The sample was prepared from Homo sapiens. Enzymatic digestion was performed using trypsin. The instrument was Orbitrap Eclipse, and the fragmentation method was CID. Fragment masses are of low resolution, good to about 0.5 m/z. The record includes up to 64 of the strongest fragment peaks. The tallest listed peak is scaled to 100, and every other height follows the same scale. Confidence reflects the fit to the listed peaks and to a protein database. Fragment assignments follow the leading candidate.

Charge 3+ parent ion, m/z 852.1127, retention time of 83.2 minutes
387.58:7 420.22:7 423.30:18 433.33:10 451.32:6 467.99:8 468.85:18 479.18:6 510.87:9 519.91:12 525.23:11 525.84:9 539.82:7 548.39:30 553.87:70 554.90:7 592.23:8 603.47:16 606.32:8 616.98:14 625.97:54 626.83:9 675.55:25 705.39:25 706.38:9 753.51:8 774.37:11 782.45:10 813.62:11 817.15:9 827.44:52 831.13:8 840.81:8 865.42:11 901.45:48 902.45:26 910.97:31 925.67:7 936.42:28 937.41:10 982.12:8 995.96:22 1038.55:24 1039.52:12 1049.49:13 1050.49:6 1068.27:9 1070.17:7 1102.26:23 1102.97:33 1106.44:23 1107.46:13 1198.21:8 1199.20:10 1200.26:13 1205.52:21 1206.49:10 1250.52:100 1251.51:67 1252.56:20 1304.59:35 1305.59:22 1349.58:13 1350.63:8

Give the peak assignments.
b(1) 420.22, y(8)++ 451.32, y(4) 479.18, y(9)++ 519.91, b(7)++ 553.87, y(5) 592.23, b(2) 606.32, y(11)++ 625.97, y(12)++ 675.55, y(6) or b(3) 705.39, y(14)++ 753.51, b(12)++ 827.44, b(4) 865.42, y(8) 901.45, y(8) 13C 902.45, b(5) 936.42, b(5) 13C 937.41, b(15)++ 982.12, y(9) 1038.55, y(9) 13C 1039.52, b(6) 1049.49, b(6) 13C 1050.49, y(19)++ 1068.27, b(7) 1106.44, b(7) 13C 1107.46, b(8) 1205.52, b(8) 13C 1206.49, y(11) 1250.52, y(11) 13C 1251.51, b(9) 1304.59, b(9) 13C 1305.59, y(12) 1349.58, y(12) 13C 1350.63

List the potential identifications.
* (tmtpro)-DWVC(cam)ALGVVPDHPVLLSGC(cam)R (99%)

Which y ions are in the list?
y4, y5, y8, y9, y11, y12, y14 and y19.

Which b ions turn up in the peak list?
b1, b2, b4, b5, b6, b7, b8, b9, b12 and b15.

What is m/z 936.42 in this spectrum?
The signal at m/z 936.42 is annotated b(5): the first 5 residues (DWVCA), charge 1+.